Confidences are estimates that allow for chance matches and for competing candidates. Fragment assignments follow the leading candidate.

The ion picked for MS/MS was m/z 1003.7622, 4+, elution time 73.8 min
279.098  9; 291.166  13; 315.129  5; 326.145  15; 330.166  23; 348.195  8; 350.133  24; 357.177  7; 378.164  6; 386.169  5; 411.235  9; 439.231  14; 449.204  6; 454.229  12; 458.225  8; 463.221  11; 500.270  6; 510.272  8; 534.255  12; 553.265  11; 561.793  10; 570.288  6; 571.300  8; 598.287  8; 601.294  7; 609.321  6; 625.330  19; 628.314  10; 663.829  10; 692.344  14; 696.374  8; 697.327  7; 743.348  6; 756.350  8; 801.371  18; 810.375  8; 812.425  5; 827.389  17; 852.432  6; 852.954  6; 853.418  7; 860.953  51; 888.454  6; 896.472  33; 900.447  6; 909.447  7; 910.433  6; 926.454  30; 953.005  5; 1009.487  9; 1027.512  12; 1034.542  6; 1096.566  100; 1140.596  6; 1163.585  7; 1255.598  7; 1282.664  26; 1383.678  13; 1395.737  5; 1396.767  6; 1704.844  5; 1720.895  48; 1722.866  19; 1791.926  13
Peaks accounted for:
279.10 → YD internal
291.17 → y3
315.13 → ANE internal
326.15 → PNN internal
330.17 → TLD internal
348.20 → AYL internal
350.13 → YDA internal
357.18 → ADAV internal
378.16 → VYD internal
386.17 → AANE internal
439.23 → PNNL internal
449.20 → VYDA internal
454.23 → y4
463.22 → DAYL internal
500.27 → y9²⁺
553.27 → b6-NH3
570.29 → b6
601.29 → y5
625.33 → PNNLK(+58.01) internal
756.35 → b8
801.37 → y7
810.38 → b9-NH3
812.43 → y14²⁺
827.39 → b9
852.43 → y15-NH3²⁺
860.95 → y15²⁺
896.47 → y16²⁺
900.45 → y8
909.45 → b10-NH3
926.45 → b10
953.01 → y17²⁺
1009.49 → b11-H2O
1027.51 → b11
1034.54 → y18²⁺
1096.57 → y10
1140.60 → b12
1255.60 → b13
1282.66 → y11
1383.68 → b15
1395.74 → y12
1720.90 → y15
1791.93 → y16
Ranked matches:
1) AIAANEADAVTLDAGLVYDAYLAPNNLK(+58.01)PVVAEFYGSK (moderate)
Neutral mass: 4011.020 Da

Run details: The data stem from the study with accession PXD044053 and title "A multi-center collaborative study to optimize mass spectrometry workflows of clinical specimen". Sample origin: Homo sapiens. Proteolytic enzyme: trypsin. MS/MS fragmentation: HCD.